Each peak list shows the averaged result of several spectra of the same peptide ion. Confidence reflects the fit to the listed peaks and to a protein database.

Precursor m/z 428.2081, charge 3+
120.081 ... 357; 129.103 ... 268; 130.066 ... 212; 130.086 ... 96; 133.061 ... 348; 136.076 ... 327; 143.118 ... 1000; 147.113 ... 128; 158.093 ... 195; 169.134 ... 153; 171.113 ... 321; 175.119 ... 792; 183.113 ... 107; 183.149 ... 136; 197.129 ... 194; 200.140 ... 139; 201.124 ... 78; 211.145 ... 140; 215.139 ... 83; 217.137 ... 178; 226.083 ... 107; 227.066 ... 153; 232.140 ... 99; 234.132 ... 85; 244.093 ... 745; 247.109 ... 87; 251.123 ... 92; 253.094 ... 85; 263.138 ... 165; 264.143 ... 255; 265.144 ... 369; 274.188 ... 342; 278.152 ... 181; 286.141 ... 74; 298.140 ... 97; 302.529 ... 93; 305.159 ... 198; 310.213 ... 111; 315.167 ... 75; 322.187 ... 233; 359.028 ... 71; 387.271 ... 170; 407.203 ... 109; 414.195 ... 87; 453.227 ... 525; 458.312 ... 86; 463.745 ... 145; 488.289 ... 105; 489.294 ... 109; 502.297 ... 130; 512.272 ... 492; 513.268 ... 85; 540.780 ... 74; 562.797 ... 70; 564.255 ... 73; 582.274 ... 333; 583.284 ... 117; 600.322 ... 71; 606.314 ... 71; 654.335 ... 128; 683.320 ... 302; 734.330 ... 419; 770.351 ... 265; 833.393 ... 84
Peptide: AVDQVSTEMFR, 99%
Modifications: none
Formula: C54H87N15O19S
Monoisotopic mass: 1281.6023 Da
Intensity explained: 39%
Order taken from the database: A1-V2
Assigned peaks: F immonium at 120.081 | a2 at 143.118 | y1-NH3 at 158.093 | b2 at 171.113 | y1 at 175.119 | b3 at 286.141 | y2-NH3 at 305.159 | QVS internal at 315.167 | y2 at 322.187 | b4 at 414.195 | y3 at 453.227 | b5 at 513.268 | y4-H2O at 564.255 | y4 at 582.274 | y4 M+1 at 583.284 | y5 at 683.320 | y6 at 770.351

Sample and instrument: The sample analysed here came from Escherichia coli. Tandem mass spectra were obtained by HCD.